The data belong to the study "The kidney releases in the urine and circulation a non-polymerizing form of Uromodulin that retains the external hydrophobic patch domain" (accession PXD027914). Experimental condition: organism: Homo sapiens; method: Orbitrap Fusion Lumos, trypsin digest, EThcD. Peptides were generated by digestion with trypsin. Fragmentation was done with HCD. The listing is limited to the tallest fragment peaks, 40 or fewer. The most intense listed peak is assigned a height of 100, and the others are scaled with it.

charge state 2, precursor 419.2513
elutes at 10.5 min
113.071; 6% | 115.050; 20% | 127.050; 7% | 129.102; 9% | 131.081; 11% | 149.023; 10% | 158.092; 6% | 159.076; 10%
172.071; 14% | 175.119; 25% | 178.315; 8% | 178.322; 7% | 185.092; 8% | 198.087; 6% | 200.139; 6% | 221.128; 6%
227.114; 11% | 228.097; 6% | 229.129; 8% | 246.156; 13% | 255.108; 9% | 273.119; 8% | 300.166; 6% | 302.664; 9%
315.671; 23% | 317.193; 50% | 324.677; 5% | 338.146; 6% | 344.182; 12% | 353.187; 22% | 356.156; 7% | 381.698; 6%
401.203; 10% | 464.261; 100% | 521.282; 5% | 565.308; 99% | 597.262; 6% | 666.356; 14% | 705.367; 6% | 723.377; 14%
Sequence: NLHVIGGK 0.40; alternatively FLLAFAR 0.10
Measured neutral mass: 836.488 Da
Peak assignments, assuming the first:
113.071; 6% "none" | 115.050; 20% "none" | 127.050; 7% "none" | 129.102; 9% "y(1)-18" | 131.081; 11% "none" | 149.023; 10% "none" | 158.092; 6% "none" | 159.076; 10% "none"
172.071; 14% "none" | 175.119; 25% "none" | 178.315; 8% "none" | 178.322; 7% "none" | 185.092; 8% "none" | 198.087; 6% "none" | 200.139; 6% "a(2)" | 221.128; 6% "none"
227.114; 11% "none" | 228.097; 6% "none" | 229.129; 8% "none" | 246.156; 13% "none" | 255.108; 9% "none" | 273.119; 8% "none" | 300.166; 6% "none" | 302.664; 9% "none"
315.671; 23% "none" | 317.193; 50% "none" | 324.677; 5% "none" | 338.146; 6% "none" | 344.182; 12% "none" | 353.187; 22% "none" | 356.156; 7% "none" | 381.698; 6% "none"
401.203; 10% "none" | 464.261; 100% "b(4)" | 521.282; 5% "none" | 565.308; 99% "none" | 597.262; 6% "none" | 666.356; 14% "none" | 705.367; 6% "none" | 723.377; 14% "none"